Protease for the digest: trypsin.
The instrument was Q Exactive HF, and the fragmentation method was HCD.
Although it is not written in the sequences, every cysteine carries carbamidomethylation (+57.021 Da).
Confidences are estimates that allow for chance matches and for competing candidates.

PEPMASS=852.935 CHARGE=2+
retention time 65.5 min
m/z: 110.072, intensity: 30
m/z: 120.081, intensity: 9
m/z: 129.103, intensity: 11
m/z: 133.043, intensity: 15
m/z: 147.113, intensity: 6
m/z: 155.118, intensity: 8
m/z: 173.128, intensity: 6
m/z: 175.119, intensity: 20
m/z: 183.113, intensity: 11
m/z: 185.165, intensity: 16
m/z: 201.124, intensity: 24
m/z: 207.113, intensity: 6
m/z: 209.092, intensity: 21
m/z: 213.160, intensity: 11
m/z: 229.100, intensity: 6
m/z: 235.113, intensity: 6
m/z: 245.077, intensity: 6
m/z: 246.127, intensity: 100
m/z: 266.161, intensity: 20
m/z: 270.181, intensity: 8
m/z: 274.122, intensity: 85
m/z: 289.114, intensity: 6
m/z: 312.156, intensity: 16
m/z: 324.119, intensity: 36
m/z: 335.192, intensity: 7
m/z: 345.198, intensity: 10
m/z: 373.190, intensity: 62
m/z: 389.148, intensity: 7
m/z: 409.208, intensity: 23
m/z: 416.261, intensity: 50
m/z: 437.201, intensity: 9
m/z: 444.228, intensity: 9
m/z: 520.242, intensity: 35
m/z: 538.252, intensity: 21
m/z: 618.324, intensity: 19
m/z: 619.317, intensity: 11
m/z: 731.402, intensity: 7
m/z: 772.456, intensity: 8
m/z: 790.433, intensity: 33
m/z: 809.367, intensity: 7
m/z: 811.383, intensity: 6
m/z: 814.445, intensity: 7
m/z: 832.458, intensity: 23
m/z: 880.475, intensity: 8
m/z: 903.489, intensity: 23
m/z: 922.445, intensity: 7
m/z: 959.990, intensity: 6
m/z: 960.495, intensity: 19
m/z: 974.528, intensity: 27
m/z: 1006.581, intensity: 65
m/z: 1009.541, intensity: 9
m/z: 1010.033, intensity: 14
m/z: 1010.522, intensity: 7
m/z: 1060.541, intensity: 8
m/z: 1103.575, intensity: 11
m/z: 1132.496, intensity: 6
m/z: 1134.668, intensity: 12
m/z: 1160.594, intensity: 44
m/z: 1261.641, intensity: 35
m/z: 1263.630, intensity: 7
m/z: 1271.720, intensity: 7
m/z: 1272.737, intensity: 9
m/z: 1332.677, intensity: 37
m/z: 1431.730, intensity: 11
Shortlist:
1. CLVATGEAATISDGLAR [99%]
Modifications: only the fixed ones
Share of listed intensity explained: 54%
Cleavages seen: 12 of 16
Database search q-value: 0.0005
Termini: one end was not made by the enzyme
Peak identities:
m/z 175.119: y1 +R
m/z 416.261: y4 +GLA
m/z 618.324: y6 +SD
m/z 731.402: y7 +I
m/z 832.458: y8 +T
m/z 903.489: y9 +A
m/z 974.528: y10 +A
m/z 1103.575: y11 +E
m/z 1160.594: y12 +G
m/z 1261.641: y13 +T
m/z 1332.677: y14 +A
m/z 274.122: b2 +CL
m/z 373.190: b3 +V
m/z 444.228: b4 +A
m/z 814.445: y8-H2O
m/z 133.043: a1
m/z 246.127: a2
m/z 345.198: a3
m/z 173.128: int IS-CO
m/z 183.113: int IS-H2O
m/z 185.165: int LV-CO
m/z 201.124: int IS
m/z 213.160: int LV